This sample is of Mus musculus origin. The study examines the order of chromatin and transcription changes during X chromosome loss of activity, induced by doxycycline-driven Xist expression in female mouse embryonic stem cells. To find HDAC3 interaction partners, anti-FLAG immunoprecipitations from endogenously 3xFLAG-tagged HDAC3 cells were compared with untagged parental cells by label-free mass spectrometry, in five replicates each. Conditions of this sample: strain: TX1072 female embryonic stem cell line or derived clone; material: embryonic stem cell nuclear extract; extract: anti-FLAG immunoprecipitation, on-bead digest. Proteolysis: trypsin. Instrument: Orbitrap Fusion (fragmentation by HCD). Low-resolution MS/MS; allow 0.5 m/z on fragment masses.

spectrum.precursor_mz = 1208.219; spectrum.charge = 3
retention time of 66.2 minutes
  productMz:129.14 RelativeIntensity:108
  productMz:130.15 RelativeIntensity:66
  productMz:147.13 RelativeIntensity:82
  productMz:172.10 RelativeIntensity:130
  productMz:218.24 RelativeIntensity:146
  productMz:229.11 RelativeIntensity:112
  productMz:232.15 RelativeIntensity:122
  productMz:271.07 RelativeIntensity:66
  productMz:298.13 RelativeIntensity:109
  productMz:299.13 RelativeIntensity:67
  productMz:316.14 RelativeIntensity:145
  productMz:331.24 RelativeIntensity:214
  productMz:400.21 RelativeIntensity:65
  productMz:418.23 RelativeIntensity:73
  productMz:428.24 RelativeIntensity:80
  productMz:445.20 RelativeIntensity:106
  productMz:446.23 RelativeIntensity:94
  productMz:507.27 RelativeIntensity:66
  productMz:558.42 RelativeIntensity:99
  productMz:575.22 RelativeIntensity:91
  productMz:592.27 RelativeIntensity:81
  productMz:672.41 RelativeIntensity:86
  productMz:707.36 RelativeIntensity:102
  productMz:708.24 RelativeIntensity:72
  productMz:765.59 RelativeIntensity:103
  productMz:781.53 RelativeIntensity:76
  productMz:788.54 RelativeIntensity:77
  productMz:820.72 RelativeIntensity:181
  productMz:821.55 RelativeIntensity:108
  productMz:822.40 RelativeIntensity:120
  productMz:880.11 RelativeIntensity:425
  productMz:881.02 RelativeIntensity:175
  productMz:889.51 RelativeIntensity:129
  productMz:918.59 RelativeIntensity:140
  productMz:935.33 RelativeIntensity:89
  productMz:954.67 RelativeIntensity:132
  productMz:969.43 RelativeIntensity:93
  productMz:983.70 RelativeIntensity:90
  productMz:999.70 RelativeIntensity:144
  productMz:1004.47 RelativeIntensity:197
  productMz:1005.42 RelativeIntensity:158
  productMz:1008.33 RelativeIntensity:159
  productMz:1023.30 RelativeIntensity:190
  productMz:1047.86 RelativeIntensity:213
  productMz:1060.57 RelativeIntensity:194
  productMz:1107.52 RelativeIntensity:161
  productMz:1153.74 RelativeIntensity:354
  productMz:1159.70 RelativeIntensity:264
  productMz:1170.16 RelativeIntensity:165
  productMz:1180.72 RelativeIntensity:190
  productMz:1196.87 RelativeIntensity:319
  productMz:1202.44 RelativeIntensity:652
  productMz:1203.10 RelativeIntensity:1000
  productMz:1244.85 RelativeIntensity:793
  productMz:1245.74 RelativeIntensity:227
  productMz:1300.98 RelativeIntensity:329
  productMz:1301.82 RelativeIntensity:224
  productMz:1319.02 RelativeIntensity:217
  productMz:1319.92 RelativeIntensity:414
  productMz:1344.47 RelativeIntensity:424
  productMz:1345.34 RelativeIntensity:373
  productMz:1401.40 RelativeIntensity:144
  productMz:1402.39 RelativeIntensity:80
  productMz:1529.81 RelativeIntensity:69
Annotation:
m/z 1244.85: y23 2+
m/z 1202.44: parent-H2O 3+
m/z 1344.47: y25 2+
m/z 1153.74: b22 2+ or b33-H2O 3+
m/z 1300.98: y24 2+
m/z 1159.70: b33 3+
m/z 331.24: y3
m/z 1047.86: b20 2+
m/z 1004.47: b10-H2O
m/z 1060.57: b30 3+
m/z 1180.72: y21 2+ or b23-H2O 2+
m/z 1023.30: y18 2+
m/z 1005.42: b10-H2O M+1
m/z 218.24: y2
m/z 316.14: b4
m/z 1401.40: y26 2+
m/z 954.67: y17 2+
m/z 172.10: b2
m/z 889.51: y8
m/z 232.15: b5 2+
m/z 822.40: b8
m/z 229.11: b3
m/z 298.13: b4-H2O
m/z 129.14: y1-H2O
m/z 445.20: b5-H2O or y8 2+
m/z 707.36: b7
m/z 558.42: y5
m/z 575.22: b6-NH3
m/z 983.70: b19 2+
m/z 935.33: b9
m/z 672.41: y6
m/z 147.13: y1
m/z 592.27: b6
m/z 781.53: y21-H2O 3+
Proposed peptide: NGGSFEDDLSLGAEAN(+0.98)HLHEPDAQVENCNNILAK
Match probability: 0.50
Other possibilities: NGGSFEDDLSLGAEANHLHEPDAQ(+0.98)VENCNNILAK, probability 0.30; NGGSFEDDLSLGAEANHLHEPDAQVEN(+0.98)CNNILAK, probability 0.05
Species: Mus musculus
Observed mass: 3621.635 Da